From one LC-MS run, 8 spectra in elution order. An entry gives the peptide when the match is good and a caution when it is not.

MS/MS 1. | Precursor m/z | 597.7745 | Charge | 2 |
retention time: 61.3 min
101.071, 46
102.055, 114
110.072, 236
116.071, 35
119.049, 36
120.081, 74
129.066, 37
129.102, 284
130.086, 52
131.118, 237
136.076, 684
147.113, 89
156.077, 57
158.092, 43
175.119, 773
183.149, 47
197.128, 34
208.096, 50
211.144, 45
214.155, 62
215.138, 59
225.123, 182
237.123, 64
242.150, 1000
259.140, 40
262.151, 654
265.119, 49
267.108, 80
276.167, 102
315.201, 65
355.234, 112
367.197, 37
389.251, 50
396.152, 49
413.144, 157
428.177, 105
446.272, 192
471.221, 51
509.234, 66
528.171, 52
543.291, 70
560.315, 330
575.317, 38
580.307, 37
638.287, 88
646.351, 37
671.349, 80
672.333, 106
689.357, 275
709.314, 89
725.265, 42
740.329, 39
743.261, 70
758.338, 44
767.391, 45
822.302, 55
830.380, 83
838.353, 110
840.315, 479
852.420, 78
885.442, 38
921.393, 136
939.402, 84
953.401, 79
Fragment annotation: y1 (175.12); y2 (262.15); y3 (413.14); y4 (528.17); y6 (743.26); y7 (840.32); y8 (953.40); b2 (242.15); b3 (355.23); y1-NH3 (158.09); y7-H2O (822.30); b2-NH3 (225.12); a2 (214.16); internal-LP-CO (183.15); internal-LP (211.14); internal-PSQD (428.18); immonium Q (101.07)
First choice: LQLPSQDC[+47.9847]SR
Assignment confidence: strong, 90%
Close rivals: none
Calculated monoisotopic mass: 1193.5347 Da

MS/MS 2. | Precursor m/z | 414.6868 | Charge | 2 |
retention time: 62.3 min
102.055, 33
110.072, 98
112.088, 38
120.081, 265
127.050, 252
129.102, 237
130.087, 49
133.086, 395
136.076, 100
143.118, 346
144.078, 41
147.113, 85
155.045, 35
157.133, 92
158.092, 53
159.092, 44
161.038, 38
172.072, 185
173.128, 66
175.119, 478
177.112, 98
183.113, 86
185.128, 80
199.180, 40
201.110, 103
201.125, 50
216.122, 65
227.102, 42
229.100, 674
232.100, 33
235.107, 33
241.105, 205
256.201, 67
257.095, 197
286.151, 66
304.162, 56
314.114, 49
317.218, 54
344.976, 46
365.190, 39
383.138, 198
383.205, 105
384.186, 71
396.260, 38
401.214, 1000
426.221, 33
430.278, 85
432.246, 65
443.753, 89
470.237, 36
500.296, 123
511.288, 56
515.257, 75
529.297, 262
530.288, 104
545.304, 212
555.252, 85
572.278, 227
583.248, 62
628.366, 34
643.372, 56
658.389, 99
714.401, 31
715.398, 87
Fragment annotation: y1 (175.12); y2 (304.16); y3 (401.21); y4 (515.26); y5 (572.28); b2 (257.10); b3 (314.11); y1-NH3 (158.09); y2-H2O (286.15); y3-H2O (383.21); y3-NH3 (384.19); y5-NH3 (555.25); a2 (229.10); immonium E (102.06); immonium R-NH3 (112.09)
First choice: C[+39.9949]LGNPER
Assignment confidence: moderate, 75%
Close rivals: none

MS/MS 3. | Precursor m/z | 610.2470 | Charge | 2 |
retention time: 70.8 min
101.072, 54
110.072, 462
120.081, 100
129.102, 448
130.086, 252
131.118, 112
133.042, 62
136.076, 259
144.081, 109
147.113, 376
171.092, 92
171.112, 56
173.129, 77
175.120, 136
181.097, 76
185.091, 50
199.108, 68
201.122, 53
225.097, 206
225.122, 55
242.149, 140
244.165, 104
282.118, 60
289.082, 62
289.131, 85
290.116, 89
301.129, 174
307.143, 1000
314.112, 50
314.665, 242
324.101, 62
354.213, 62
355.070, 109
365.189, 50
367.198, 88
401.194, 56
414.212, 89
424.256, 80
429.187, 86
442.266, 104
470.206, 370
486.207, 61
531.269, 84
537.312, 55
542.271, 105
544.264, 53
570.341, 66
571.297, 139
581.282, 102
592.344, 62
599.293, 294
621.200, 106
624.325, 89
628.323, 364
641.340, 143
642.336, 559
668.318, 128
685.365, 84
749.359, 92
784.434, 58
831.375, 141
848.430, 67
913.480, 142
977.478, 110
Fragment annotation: y1 (147.11); y2 (307.14); y3 (470.21); y4 (621.20); b2 (225.10); b3 (282.12); b4 (429.19); b5 (486.21); b6 (599.29); y1-H2O (129.10); y1-NH3 (130.09); y2-H2O (289.13); y2-NH3 (290.12); b6-H2O (581.28); a4 (401.19); a6 (571.30); internal-GL (171.11); internal-YC[+57.0215] (324.10); immonium H (110.07); immonium F (120.08); immonium C(cam) (133.04); immonium Y (136.08)
First choice: HSGFGLC[+47.9847]YC[+57.0215]K
Assignment confidence: strong, 90%
Close rivals: none
Calculated monoisotopic mass: 1218.4798 Da

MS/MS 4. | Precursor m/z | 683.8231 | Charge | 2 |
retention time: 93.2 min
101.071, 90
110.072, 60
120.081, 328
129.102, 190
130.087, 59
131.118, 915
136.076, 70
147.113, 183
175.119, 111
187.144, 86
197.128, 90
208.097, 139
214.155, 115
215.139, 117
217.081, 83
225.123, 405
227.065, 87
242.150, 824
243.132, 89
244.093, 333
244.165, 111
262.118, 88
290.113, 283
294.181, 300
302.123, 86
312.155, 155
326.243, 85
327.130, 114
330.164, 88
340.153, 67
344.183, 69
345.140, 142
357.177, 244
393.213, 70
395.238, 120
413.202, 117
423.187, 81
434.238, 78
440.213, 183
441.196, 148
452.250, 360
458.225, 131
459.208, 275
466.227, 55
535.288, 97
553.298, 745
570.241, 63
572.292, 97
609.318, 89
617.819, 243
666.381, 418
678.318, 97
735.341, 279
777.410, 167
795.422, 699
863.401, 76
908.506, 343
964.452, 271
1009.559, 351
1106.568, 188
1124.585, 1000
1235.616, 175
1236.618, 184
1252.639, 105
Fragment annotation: y1 (175.12); y5 (678.32); y6 (735.34); y7 (863.40); y8 (964.45); b2 (290.11); a2 (262.12); immonium Q (101.07); immonium F (120.08); immonium Y (136.08)
First choice: [+27.9949]-NFITQGPYENR
Assignment confidence: very weak, 35%
Close rivals: none

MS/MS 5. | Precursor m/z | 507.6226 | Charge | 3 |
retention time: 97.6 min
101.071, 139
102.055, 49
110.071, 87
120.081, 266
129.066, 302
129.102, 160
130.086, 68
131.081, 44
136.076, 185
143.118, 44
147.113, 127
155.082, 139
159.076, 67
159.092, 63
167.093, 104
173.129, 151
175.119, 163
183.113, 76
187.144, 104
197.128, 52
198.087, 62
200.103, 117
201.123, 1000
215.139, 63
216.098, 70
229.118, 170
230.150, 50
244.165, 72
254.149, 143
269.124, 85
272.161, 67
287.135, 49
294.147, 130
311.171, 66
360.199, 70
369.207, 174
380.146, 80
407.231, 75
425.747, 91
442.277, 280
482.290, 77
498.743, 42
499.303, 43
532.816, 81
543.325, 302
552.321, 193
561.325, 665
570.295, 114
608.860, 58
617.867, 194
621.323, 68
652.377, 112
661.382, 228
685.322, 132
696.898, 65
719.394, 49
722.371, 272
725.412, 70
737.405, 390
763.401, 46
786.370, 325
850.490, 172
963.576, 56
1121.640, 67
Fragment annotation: y1 (175.12); y4 (442.28); y5 (543.33); y6 (737.41); y6²⁺ (369.21); y7 (850.49); y7²⁺ (425.75); y8 (963.58); y8²⁺ (482.29); y9²⁺ (532.82); y10 (1121.64); y10²⁺ (561.33); y11²⁺ (617.87); y12²⁺ (661.38); y13²⁺ (696.90); y14²⁺ (725.41); b2 (129.07); b3 (200.10); b4 (287.14); y6-H2O (719.39); y6-H2O²⁺ (360.20); y10-H2O²⁺ (552.32); y11-H2O²⁺ (608.86); y12-H2O²⁺ (652.38); b4-H2O (269.12); a2 (101.07); internal-AS-CO (131.08); internal-PG (155.08); internal-AS (159.08); internal-SL-CO (173.13); internal-SL-H2O (183.11); internal-TL-CO (187.14); internal-TL-H2O (197.13); internal-GAS-H2O (198.09); internal-SL (201.12); internal-TL (215.14); internal-GAS (216.10); internal-ASL-H2O (254.15); internal-ASL (272.16); immonium H (110.07)
First choice: AGASLGTLLH[+57.0215]TPGLR
Assignment confidence: strong, 90%
Close rivals: none
Calculated monoisotopic mass: 1519.8471 Da

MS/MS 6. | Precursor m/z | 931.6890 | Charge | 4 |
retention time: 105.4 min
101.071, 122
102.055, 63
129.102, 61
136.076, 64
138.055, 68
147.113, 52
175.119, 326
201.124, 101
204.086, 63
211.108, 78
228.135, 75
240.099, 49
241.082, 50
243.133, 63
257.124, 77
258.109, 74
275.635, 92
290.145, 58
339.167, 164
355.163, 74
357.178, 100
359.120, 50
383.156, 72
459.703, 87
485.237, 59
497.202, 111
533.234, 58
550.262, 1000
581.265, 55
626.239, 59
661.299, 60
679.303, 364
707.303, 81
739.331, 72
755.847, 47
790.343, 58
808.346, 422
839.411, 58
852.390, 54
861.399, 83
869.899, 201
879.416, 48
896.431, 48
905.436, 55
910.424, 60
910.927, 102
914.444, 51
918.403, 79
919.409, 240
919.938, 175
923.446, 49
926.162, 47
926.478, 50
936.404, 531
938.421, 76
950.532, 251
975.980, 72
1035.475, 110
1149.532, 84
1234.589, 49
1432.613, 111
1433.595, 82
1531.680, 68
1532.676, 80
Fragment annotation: y1 (175.12); y2 (290.15); y4 (550.26); y4²⁺ (275.64); y5 (679.30); y6 (808.35); y7 (936.40); y8 (1035.48); y9 (1149.53); y12 (1432.61); y13 (1531.68); b3 (357.18); b4 (485.24); b17²⁺ (869.90); b19²⁺ (975.98); y4-NH3 (533.23); y5-H2O (661.30); y6-H2O (790.34); y7-H2O (918.40); y7-H2O²⁺ (459.70); b2-H2O (211.11); b3-H2O (339.17); b6-H2O (581.27); b13-NH3 (1234.59); b17-NH3²⁺ (861.40); b18-H2O²⁺ (910.42); b18-NH3²⁺ (910.93); a1 (102.06); a2 (201.12); internal-VQ (228.14); internal-QE-H2O (240.10); internal-LE (243.13); internal-QQ (257.12); internal-QE (258.11); internal-NED (359.12); internal-EVN[-17.0265]G (383.16); immonium Q (101.07); immonium Y (136.08); y13 iso1 (1532.68)
First choice: EVQQGGPADKAGLENEDVIIEVN[-17.0265]GENVQEEPYDR
Assignment confidence: very weak, 30%
Close rivals: EVQQGGPADKAGLENEDVIIEVNGEN[-17.0265]VQEEPYDR, very weak, 5%
The peaks do not settle the modification site.

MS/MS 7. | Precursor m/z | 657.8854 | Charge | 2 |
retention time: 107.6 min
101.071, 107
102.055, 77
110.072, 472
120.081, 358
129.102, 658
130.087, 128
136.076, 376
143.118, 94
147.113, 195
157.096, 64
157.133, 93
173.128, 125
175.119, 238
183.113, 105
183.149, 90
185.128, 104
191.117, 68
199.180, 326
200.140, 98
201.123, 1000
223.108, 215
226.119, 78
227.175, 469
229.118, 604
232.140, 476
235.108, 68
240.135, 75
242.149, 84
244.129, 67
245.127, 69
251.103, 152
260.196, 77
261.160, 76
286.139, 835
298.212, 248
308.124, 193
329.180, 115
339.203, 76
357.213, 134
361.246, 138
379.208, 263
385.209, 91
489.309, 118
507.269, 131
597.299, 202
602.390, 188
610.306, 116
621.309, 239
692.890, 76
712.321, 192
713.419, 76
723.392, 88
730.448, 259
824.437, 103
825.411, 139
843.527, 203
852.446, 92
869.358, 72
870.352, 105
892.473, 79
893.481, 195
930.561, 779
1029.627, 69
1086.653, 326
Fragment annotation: y1 (147.11); y2 (260.20); y3 (361.25); y4 (489.31); y5 (602.39); y6 (730.45); y7 (843.53); y8 (930.56); y9 (1029.63); y10 (1086.65); b2 (229.12); b3 (286.14); b4 (385.21); y1-H2O (129.10); y1-NH3 (130.09); y6-NH3 (713.42); y6-NH3²⁺ (357.21); a2 (201.12); internal-GVS-H2O (226.12); internal-GVS (244.13); internal-SIQ (329.18); immonium Q (101.07)
First choice: N[+0.9840]LGVSIQLQTLK
Assignment confidence: strong, 95%
Close rivals: none
Calculated monoisotopic mass: 1313.7555 Da

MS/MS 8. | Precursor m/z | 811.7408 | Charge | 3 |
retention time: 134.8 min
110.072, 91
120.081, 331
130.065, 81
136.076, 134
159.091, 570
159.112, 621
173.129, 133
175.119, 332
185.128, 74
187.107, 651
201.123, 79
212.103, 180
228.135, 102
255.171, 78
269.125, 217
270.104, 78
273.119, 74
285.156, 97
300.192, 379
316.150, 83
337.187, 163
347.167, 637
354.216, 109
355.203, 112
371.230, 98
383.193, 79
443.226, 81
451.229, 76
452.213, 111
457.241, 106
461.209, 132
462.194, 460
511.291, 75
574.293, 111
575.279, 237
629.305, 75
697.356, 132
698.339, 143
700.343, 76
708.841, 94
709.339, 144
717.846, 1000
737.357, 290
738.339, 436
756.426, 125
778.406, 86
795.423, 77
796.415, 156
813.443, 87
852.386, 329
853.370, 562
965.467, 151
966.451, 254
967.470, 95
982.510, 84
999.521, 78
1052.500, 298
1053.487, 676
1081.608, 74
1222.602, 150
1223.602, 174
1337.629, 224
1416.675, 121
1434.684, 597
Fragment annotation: y1 (175.12); y3 (347.17); y4 (462.19); y5 (575.28); y6 (738.34); y7 (853.37); y8 (966.45); y9 (1053.49); y11 (1223.60); y12 (1337.63); y13 (1434.68); y13²⁺ (717.85); b2 (187.11); b3 (300.19); b4 (371.23); b8 (756.43); b9 (813.44); b10 (999.52); y2-NH3 (273.12); y13-H2O (1416.68); y13-H2O²⁺ (708.84); y13-NH3²⁺ (709.34); b6-H2O (511.29); b9-NH3 (796.42); a2 (159.11); internal-LS-CO (173.13); internal-LA (185.13); internal-LS (201.12); internal-PN (212.10); internal-NL (228.14); internal-PNG (269.13); internal-NLG (285.16); internal-SID (316.15); immonium Y (136.08); immonium W (159.09)
First choice: SVLASANLGWPNGLSIDYLN[+0.9840]GDR
Assignment confidence: strong, 90%
Close rivals: none
Calculated monoisotopic mass: 2432.1972 Da

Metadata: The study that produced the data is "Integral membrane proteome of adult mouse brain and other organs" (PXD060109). Origin (species): Mus musculus. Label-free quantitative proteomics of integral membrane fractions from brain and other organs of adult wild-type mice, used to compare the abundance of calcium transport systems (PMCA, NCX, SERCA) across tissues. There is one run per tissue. Digestion enzyme: trypsin.